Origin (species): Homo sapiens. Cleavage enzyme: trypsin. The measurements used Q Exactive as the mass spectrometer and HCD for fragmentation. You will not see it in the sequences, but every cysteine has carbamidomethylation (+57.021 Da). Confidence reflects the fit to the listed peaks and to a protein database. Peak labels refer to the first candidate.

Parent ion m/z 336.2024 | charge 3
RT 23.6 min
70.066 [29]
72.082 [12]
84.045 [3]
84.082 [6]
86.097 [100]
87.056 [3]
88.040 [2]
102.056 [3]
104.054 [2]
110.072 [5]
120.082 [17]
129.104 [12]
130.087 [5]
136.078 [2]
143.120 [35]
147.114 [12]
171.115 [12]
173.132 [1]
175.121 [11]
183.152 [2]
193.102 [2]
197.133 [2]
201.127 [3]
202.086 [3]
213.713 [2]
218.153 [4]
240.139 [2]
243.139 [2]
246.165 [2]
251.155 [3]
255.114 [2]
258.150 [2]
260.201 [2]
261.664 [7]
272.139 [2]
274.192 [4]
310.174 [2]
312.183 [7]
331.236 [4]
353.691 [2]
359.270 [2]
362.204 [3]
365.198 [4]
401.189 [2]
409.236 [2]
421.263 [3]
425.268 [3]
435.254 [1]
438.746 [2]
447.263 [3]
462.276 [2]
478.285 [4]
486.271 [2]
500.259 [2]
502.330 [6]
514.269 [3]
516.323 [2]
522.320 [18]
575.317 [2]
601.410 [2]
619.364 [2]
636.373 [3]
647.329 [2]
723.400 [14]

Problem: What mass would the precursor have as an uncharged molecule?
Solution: 1005.585 Da; that is (m/z − 1.00728) times 3.

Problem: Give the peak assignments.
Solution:
y1 +R: 175.12
y2 +H: 312.18
y3 +L: 425.27
y4 +P: 522.32
y4(2+): 261.66
y5 +N: 636.37
y6 +S: 723.40
y6(2+): 362.20
y8(2+) +GI: 447.26
b2 +IG: 171.12
y5-NH3(2+): 310.17
y6-NH3(2+): 353.69
y8-NH3(2+): 438.75
a2: 143.12
IS-CO internal: 173.13
IS internal: 201.13
SN internal: 202.09
GIS-H2O internal: 240.14
LH internal: 251.16
GIS internal: 258.15
imm P: 70.07
imm L/I: 86.10
imm N: 87.06
imm H: 110.07

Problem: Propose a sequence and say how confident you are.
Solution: IGISNPLHR [very strong]

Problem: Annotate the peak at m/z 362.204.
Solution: m/z 362.204 is identified as y6(2+), representing the last 6 residues (SNPLHR), charge 2+.

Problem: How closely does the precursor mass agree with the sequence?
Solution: We calculate m/z 336.1979, so the error is +13.3 ppm.